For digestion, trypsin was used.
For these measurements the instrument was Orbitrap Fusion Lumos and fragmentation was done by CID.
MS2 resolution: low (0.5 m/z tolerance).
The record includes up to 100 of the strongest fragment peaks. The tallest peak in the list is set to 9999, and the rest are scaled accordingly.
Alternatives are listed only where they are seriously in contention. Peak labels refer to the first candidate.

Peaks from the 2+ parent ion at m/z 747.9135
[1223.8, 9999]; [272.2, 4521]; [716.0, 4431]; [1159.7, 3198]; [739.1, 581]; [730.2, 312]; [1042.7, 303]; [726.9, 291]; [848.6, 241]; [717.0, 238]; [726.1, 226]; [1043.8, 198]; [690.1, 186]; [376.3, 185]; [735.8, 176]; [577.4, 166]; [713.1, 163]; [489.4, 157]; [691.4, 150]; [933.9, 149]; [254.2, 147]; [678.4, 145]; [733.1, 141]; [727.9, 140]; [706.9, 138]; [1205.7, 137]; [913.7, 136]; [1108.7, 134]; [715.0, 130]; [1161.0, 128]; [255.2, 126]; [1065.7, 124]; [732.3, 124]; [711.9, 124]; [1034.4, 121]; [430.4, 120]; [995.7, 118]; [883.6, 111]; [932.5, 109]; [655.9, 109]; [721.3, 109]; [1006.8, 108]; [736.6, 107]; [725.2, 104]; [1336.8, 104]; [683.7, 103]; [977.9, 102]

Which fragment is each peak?
y2 = 272.2; b6 = 848.6; b9 = 1223.8; precursor-H2O++ = 739.1

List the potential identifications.
[TMT6plex]-SIFTGLM[Oxidation]IDPR - 99%

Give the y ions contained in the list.
y2.

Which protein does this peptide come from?
WD repeat-containing protein 75 (WDR75, Q8IWA0), residues 335 to 345.

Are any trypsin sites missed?
No, none.

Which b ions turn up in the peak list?
b6 and b9.